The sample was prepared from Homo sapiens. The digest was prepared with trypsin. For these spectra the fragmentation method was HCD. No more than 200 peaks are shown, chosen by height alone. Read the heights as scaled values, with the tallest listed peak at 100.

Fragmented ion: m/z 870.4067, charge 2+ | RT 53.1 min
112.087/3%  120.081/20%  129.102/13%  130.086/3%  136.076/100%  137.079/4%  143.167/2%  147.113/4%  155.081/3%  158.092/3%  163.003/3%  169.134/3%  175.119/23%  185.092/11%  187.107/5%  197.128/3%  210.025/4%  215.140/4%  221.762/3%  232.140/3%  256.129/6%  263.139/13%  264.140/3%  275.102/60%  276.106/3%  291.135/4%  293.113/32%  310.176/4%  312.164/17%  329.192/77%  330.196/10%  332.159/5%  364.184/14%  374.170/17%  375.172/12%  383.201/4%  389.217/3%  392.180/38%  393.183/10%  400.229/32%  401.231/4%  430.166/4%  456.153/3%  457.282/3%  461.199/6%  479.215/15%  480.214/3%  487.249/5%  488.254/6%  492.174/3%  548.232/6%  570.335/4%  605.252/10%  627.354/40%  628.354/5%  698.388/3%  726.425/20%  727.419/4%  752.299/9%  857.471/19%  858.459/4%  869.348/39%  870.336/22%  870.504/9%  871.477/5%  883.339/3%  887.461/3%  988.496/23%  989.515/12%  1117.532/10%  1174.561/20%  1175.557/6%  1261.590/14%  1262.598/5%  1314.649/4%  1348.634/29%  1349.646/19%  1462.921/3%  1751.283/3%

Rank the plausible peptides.
#1 (ac)-SYVSSGEMMVGGLAPGR	99%

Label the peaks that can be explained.
immonium Y = 136.076; y3 = 329.192; b2-H2O = 275.102; y7 = 627.354; b3 = 392.180; b2 = 293.113; y4 = 400.229; y14 = 1348.634; y10 = 988.496; y1 = 175.119; y12 = 1174.561; y8 = 726.425; y9 = 857.471; y14 M+1 = 1349.646; b3-H2O = 374.170; y3-NH3 = 312.164; b4 = 479.215; a3 = 364.184; y13 = 1261.590; internal YV = 263.139; y3 M+1 = 330.196; b3 M+1 = 393.183; y11 = 1117.532; b6-H2O = 605.252; b7 = 752.299; b5-H2O = 548.232; y12 M+1 = 1175.557; b4-H2O = 461.199; y7 M+1 = 628.354; y13 M+1 = 1262.598; internal VS = 187.107; immonium Y M+1 = 137.079; y4-NH3 = 383.201; y6 = 570.335; y4 M+1 = 401.231; y2 = 232.140; b8 = 883.339; b2-H2O M+1 = 276.106; b4 M+1 = 480.214; immonium R-NH3 = 112.087; y1-NH3 = 158.092; internal YV M+1 = 264.140; internal PG = 155.081

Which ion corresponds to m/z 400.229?
The peak at m/z 400.229 is assigned to y4, which represents the last 4 residues (APGR), charge 1+.